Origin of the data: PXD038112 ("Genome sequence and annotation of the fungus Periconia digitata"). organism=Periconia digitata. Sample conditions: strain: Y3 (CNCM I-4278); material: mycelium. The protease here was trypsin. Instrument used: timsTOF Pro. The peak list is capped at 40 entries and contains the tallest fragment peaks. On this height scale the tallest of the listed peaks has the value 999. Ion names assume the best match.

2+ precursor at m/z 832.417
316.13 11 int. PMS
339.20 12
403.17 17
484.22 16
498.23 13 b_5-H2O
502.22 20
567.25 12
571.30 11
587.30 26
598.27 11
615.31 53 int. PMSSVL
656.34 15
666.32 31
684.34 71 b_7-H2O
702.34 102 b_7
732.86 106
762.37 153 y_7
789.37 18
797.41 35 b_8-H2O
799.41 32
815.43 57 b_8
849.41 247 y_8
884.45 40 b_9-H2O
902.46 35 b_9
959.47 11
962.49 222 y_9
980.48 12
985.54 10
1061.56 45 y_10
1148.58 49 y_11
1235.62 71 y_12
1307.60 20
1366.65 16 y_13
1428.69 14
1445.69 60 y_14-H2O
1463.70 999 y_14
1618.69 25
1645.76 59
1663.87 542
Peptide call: SLPMSSVLSPANFGEK
Probability correct: 0.99
Modified residues: none; Theoretical neutral mass: 1662.8287 Da; Bonds covered: 8 of 15; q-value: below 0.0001; Protein: RNA-binding protein VTS1 (PDIGIT_LOCUS12148, A0A9W4UN38); Location: 149-164; Precursor neutral mass: 1662.819 Da